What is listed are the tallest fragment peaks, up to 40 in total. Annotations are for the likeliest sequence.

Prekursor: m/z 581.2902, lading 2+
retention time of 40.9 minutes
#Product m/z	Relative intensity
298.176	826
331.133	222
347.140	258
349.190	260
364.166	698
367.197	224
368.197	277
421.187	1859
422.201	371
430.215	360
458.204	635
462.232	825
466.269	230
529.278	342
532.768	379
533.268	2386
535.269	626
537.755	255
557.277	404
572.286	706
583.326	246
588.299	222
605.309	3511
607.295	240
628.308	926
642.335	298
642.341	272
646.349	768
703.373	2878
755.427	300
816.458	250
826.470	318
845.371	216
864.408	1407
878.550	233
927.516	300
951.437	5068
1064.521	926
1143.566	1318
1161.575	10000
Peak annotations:
m/z 364.166: y3+
m/z 421.187: y4+
m/z 605.309: y6+
m/z 864.408: y8+
m/z 951.437: y9+
m/z 1064.521: y10+
m/z 532.768: y10++
m/z 298.176: b3+
m/z 458.204: b4+
m/z 557.277: b5+
m/z 628.308: b6+
m/z 347.140: y3-NH3+
m/z 430.215: a4+
m/z 529.278: a5+
m/z 572.286: parent-H2O++
m/z 1161.575: parent+
Putative peptide: PLSC[Carbamidomethyl]VALGC[Carbamidomethyl]GK - confident
Chemical formula: C48H84N14O15S2 | Calculated monoisotopic mass: 1160.5682 Da | Precursor error: -2.0 ppm | Matched intensity: 68% | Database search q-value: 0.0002 | Source protein: Cell shape-determining protein MreB (mreB, A0A0H3C7V4) | Termini: one end was not made by the enzyme | Order not shown by the fragments: C9-K11

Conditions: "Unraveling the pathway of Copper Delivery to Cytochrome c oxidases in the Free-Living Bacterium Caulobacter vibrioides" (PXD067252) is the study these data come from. Material from Caulobacter vibrioides NA1000 was analysed. Conditions of this sample: strain: NA1000; material: whole cells. Cleaved with trypsin. The peptides were measured on timsTOF Pro.